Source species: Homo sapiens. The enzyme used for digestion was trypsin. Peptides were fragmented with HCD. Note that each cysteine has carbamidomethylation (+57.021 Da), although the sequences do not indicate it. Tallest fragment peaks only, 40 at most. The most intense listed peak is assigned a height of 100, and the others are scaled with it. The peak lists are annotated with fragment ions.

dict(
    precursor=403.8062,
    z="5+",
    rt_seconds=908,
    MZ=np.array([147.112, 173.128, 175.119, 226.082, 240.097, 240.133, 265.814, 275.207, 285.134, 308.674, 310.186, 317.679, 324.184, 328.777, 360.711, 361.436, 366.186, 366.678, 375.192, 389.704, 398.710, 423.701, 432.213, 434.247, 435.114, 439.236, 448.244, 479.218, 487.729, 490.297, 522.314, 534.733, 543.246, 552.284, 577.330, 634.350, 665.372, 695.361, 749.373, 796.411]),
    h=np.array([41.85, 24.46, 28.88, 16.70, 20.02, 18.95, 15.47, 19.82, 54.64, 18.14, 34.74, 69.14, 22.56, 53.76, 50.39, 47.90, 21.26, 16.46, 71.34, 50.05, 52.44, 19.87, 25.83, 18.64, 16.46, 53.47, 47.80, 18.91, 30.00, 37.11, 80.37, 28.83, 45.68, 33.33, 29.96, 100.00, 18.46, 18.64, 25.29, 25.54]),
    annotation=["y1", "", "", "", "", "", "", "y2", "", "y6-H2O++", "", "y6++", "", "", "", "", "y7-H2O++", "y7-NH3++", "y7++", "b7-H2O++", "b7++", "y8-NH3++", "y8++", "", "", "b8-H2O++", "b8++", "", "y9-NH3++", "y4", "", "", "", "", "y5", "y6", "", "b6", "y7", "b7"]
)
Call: AKHNLMTVEQNN(deam)GSSQKK
Estimated probability: 99%
Modified residues: deamidation on N12 | Chemical formula: C82H139N27O30S | Calculated monoisotopic mass: 2013.9902 Da | Backbone bonds with an ion: 10 of 17 | Source protein: Serine/threonine-protein kinase PRP4 homolog (PRP4K, Q13523) | Position in protein: 609-626 | Organism: Homo sapiens | Residues the ladder does not order: A1-M6, E9-Q10, S15-Q16